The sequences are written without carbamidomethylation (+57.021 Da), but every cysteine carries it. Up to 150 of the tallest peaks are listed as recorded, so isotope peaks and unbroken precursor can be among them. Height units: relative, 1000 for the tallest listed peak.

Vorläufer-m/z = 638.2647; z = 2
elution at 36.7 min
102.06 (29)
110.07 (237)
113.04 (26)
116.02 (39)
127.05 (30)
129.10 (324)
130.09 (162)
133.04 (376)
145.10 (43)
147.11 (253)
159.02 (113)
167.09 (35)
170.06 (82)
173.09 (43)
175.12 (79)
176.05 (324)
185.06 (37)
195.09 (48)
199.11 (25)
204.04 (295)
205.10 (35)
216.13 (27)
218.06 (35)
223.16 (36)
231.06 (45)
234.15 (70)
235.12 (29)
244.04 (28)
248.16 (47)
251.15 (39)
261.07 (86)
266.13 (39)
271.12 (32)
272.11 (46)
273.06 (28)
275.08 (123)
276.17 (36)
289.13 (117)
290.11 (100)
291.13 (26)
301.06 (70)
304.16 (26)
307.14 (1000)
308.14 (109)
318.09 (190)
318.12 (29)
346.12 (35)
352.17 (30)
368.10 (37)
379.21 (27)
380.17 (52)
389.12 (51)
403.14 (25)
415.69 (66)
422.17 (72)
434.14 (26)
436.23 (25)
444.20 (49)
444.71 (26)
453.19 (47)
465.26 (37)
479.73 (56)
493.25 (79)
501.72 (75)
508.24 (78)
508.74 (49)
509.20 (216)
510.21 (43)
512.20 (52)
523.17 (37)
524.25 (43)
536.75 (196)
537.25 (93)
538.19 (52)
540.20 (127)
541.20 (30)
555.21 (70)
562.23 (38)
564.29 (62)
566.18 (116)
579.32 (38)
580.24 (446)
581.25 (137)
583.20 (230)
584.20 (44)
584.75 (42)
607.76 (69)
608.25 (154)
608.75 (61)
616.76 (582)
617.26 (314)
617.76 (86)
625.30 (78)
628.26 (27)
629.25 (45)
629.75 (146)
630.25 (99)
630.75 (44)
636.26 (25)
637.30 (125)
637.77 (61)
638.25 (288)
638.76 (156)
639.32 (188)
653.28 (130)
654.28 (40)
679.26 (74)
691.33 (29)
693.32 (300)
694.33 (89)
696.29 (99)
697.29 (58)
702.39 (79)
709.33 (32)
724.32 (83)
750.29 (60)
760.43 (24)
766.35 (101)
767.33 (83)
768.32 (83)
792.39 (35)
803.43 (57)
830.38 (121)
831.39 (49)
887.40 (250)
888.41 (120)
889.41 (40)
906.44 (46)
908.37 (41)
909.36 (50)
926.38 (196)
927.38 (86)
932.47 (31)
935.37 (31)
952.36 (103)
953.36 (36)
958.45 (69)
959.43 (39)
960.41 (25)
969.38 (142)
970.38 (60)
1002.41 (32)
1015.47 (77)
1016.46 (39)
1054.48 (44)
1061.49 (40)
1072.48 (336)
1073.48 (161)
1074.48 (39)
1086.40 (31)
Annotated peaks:
mz,ion
147.11,y1
307.14,y2
422.17,y3
509.20,y4
580.24,y5
693.32,y6
830.38,y7
415.69,y7²⁺
887.40,y8
444.20,y8²⁺
958.45,y9
479.73,y9²⁺
1015.47,y10
508.24,y10²⁺
1072.48,y11
536.75,y11²⁺
204.04,b1
261.07,b2
318.09,b3
389.12,b4
583.20,b6
696.29,b7
767.33,b8
969.38,b10
129.10,y1-H2O
130.09,y1-NH3
289.13,y2-H2O
290.11,y2-NH3
562.23,y5-H2O
1054.48,y11-H2O
176.05,a1
555.21,a6
629.75,prec-NH3²⁺
167.09,int(GH-CO)
195.09,int(GH)
223.16,int(HI-CO)
251.15,int(HI)
266.13,int(AGH)
379.21,int(AGHI)
434.14,int(ASDC)
110.07,immonium H
133.04,immonium C(cam)
308.14,y2 isotope
444.71,y8²⁺ isotope
508.74,y10²⁺ isotope
510.21,y4 isotope
537.25,y11²⁺ isotope
581.25,y5 isotope
630.25,prec-NH3²⁺ isotope
630.75,prec-NH3²⁺ 2nd isotope
694.33,y6 isotope
697.29,b7 isotope
831.39,y7 isotope
888.41,y8 isotope
889.41,y8 2nd isotope
970.38,b10 isotope
1016.46,y10 isotope
1073.48,y11 isotope
1074.48,y11 2nd isotope
First choice: [Carbamyl]-CGGAGHIASDCK
Confidence: almost certain, 99%
Formula: C48H78N18O19S2; Calculated mass: 1274.5132 Da; Precursor error: +1.3 ppm; Measured neutral mass: 1274.515 Da; Order taken from the database: none

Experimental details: Sample from Homo sapiens. Recorded for this sample: material: cell line; strain: KURAMOCHI. Digestion protease: trypsin. The spectra were recorded with HCD fragmentation.